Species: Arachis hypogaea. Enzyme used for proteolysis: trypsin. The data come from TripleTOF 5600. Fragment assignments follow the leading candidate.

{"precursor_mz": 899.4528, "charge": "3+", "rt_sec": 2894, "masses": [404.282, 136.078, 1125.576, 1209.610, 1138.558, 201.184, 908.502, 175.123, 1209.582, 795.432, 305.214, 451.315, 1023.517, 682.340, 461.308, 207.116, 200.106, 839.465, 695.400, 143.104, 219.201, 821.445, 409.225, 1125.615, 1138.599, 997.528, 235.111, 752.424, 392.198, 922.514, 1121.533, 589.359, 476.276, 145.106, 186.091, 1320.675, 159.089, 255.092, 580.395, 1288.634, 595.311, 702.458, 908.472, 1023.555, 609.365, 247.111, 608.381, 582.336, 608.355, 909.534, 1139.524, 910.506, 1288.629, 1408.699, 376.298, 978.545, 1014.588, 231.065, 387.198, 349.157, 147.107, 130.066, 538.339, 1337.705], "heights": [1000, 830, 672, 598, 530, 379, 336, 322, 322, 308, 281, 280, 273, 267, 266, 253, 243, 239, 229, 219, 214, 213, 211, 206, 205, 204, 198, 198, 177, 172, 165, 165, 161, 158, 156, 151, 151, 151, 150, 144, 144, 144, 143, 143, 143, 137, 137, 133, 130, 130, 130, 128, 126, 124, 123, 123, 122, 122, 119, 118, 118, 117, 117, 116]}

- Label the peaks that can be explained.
  136.078: imm Y
159.089: imm W
305.214: cleaved tag
392.198: y3-NH3+
404.282: b1+
409.225: y3+
461.308: b2+
608.381: b3+
682.340: y5+
695.400: b4+
752.424: b5+
821.445: b6-H2O+
839.465: b6+
908.502: y7+
997.528: b8+
1023.517: y8+
1121.533: y9-NH3+
1125.576: b9+
1138.558: y9+
1209.582: y10+
1288.634: b10+
1408.699: y12+

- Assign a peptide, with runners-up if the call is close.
  [iTRAQ8plex]-VGFSGSTGQYAQAN[Deamidated]DILSWSFR
Certainty: almost certain, 98%

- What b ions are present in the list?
  b1, b2, b3, b4, b5, b6, b8, b9 and b10.